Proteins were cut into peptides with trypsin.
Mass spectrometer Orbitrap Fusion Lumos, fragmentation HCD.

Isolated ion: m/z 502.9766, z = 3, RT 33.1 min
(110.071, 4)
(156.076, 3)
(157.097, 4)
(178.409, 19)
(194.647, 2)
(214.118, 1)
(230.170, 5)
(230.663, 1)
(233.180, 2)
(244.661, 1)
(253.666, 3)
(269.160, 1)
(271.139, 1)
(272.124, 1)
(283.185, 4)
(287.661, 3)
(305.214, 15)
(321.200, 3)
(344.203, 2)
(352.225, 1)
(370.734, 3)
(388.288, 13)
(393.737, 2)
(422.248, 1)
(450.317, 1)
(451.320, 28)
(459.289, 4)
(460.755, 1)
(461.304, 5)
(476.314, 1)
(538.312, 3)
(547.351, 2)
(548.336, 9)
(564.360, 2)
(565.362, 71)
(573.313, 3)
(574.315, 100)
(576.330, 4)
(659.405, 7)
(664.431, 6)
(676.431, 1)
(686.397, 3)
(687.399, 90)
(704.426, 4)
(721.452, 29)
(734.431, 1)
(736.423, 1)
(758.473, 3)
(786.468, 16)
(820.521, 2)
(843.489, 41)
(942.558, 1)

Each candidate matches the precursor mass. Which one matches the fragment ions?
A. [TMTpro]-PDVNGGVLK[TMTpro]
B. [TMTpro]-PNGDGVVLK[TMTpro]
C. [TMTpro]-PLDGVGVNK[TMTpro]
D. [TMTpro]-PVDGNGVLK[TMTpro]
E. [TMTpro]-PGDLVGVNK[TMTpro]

E, that is, [TMTpro]-PGDLVGVNK[TMTpro].

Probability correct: 0.99
Annotation:
ion	m/z
y1	451.32
y2	565.36
y2²⁺	283.19
y3	664.43
y4	721.45
y5	820.52
b2	459.29
b3	574.32
b4	687.40
b5	786.47
b6	843.49
b7	942.56
y2-H2O	547.35
y2-NH3	548.34
y4-NH3	704.43
a4	659.41
a5	758.47
int VG	157.10
int VN	214.12
int GVN	271.14
tag ion	305.21